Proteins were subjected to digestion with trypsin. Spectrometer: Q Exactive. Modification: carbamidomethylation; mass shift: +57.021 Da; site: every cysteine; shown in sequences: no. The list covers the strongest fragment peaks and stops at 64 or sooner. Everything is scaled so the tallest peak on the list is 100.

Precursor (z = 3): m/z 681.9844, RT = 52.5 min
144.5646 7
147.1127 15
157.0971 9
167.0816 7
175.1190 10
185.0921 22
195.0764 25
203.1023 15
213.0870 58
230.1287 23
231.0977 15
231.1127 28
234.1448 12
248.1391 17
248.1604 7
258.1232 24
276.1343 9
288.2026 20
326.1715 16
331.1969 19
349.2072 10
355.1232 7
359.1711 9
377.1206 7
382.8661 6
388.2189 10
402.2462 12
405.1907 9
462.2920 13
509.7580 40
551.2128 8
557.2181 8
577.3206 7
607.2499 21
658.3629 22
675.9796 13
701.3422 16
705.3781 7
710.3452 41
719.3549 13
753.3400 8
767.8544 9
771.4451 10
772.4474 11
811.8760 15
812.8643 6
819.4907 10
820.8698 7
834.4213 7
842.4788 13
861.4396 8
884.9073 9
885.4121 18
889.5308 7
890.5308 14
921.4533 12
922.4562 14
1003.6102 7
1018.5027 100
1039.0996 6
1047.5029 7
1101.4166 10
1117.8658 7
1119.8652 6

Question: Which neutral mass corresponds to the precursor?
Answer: 2042.931 Da, i.e. (m/z − 1.00728) × 3.

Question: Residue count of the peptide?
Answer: Residue count: 17.

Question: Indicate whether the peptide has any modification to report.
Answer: None to report.

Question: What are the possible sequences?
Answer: QFFSDWRDKDETTGPSK
Certainty: 99%

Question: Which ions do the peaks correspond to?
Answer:
| m/z | ion |
|---|---|
| 147.1127 | y1 |
| 157.0971 | y3-H2O++ |
| 234.1448 | y2 |
| 248.1391 | a2 |
| 258.1232 | b2-H2O |
| 276.1343 | b2 |
| 331.1969 | y3 |
| 388.2189 | y4 |
| 405.1907 | b3-H2O |
| 607.2499 | b5-H2O |
| 675.9796 | parent-H2O+++ |
| 701.3422 | y7-H2O |
| 710.3452 | y12++ |
| 719.3549 | y7 |
| 767.8544 | y13++ |
| 884.9073 | y15++ |
| 885.4121 | y15++ isotope |

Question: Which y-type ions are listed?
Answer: y1, y2, y3, y4, y7, y12, y13 and y15.

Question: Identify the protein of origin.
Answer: Macrophage-capping protein (A0A8C4EQR8), residues 371 to 387; number of other genes with the same peptide: 8.

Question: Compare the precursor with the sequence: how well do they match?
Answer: Theoretical m/z = 681.9851, thus error = -1.0 ppm.